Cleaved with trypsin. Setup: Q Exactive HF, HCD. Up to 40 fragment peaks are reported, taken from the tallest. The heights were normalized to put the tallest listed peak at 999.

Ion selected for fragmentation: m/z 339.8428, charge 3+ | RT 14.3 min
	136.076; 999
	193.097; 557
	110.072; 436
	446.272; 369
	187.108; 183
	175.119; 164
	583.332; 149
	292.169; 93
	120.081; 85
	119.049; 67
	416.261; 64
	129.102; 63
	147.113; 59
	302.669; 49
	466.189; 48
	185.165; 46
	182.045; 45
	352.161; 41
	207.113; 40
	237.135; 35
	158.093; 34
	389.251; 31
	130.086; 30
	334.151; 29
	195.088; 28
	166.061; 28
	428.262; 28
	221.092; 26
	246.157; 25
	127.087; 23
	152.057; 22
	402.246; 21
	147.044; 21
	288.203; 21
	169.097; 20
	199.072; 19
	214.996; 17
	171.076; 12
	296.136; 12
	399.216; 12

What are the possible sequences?
GYDVHGTIR (confidence 0.99)

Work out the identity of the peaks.
136.076 imm(Y) | 193.097 a2 | 110.072 imm(H) | 446.272 y4 | 175.119 y1 | 583.332 y5 | 292.169 y5²⁺ | 352.161 internal DVH | 237.135 internal VH | 158.093 y1-NH3 | 389.251 y3 | 195.088 internal HG | 428.262 y4-H2O | 221.092 b2 | 288.203 y2 | 296.136 internal HGT | 399.216 y7²⁺

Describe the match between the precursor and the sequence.
Theory gives m/z 339.8419; the error is then +2.6 ppm.

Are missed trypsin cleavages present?
None were missed.

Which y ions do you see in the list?
y1, y2, y3, y4, y5 and y7.

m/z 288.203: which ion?
For m/z 288.203, the assignment is y2: the last 2 residues (IR), charge 1+.